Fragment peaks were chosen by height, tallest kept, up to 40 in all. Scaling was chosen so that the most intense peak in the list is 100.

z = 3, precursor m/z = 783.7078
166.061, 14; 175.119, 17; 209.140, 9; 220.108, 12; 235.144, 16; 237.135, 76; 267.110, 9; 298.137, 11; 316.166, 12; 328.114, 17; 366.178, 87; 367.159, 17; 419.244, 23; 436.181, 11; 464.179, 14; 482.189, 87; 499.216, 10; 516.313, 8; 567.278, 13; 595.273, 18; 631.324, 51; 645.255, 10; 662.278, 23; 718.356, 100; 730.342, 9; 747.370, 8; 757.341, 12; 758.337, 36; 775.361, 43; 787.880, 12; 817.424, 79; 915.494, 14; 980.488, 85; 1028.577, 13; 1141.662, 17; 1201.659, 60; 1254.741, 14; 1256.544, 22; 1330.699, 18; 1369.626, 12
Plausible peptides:
1. SPEANYLPGPDDIYVSPDMIR - secure, 99%
Chemical formula: C104H157N25O35S
Monoisotopic mass: 2348.0995 Da
Share of listed intensity explained: 63%
Backbone bonds with an ion: 10 of 20
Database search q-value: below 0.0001
Protein match: Transcription termination factor Rho (rho, A1AXX5)
Peak labels:
m/z 175.119: y1
m/z 298.137: int. PEA
m/z 316.166: y5 2+
m/z 328.114: int. PDD
m/z 367.159: b4-H2O
m/z 419.244: y3
m/z 482.189: b5-NH3
m/z 499.216: b5
m/z 595.273: int. PGPDDI
m/z 631.324: y5
m/z 645.255: b6-NH3
m/z 662.278: b6
m/z 718.356: y6
m/z 730.342: y13-H2O 2+
m/z 747.370: a7
m/z 758.337: b7-NH3
m/z 775.361: b7
m/z 787.880: y14 2+
m/z 817.424: y7
m/z 980.488: y8
m/z 1256.544: b12
m/z 1369.626: b13

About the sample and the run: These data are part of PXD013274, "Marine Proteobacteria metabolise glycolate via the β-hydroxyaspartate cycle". The sample material stems from Paracoccus denitrificans PD1222. Recorded for this sample: strain: PD1222; material: cells; time: mid-exponential phase; extract: SDS lysate, tryptic peptides (SP3). The proteins had been digested by trypsin. Spectra were acquired on Q Exactive.